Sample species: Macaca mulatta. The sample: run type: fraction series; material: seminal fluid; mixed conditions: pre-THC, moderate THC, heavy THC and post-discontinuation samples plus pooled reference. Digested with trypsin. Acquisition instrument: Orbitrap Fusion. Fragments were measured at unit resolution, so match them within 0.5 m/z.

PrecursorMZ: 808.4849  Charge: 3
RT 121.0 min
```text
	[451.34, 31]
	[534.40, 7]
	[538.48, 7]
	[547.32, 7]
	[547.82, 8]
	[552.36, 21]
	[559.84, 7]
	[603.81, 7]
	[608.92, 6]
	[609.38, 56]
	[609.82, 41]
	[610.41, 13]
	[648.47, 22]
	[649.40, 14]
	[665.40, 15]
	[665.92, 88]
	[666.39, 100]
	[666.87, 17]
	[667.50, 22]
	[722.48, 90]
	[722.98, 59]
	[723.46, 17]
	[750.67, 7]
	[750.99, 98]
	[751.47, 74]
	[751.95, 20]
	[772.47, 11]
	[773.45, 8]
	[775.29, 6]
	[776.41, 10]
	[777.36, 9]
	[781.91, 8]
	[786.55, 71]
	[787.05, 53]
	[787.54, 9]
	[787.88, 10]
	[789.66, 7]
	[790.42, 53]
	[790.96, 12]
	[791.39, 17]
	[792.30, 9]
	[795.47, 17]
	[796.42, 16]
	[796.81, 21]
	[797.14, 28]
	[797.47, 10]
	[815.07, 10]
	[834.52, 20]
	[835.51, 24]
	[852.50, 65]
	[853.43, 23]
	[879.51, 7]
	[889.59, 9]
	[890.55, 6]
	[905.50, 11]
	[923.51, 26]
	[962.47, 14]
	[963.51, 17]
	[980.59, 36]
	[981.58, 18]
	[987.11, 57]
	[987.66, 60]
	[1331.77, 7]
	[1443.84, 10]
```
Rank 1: [+304.2071]-SIASLLTQVLLGAGENTK[+304.2071]
Posterior probability: 99%
Modified residues: a TMTpro tag on the N-terminus and a TMTpro tag on K18
Chemical formula: C95[13C]14H189N23[15N]4O33
Precursor error: +1.5 ppm
Share of listed intensity explained: 59%
Cleavages seen: 12 of 17
Neutral mass: 2422.433 Da
Peptide ends: one end was not made by the enzyme
Identified fragments: 666.39 (y3), 750.99 (b12++), 722.48 (b11++), 665.92 (b10++), 786.55 (b13++), 852.50 (y5), 987.11 (b17++), 609.38 (b9++), 980.59 (y7), 451.34 (y1), 923.51 (y6), 835.51 (y5-NH3), 853.43 (y5 isotope), 648.47 (y3-H2O), 552.36 (y2), 834.52 (y5-H2O), 981.58 (y7 isotope), 963.51 (y7-NH3), 795.47 (y4), 905.50 (y6-H2O), 1443.84 (b11), 776.41 (b5), 815.07 (b14++), 889.59 (b6), 879.51 (b15++), 547.32 (y8++), 534.40 (y2-H2O), 603.81 (y9++), 559.84 (b8++), 890.55 (b6 isotope)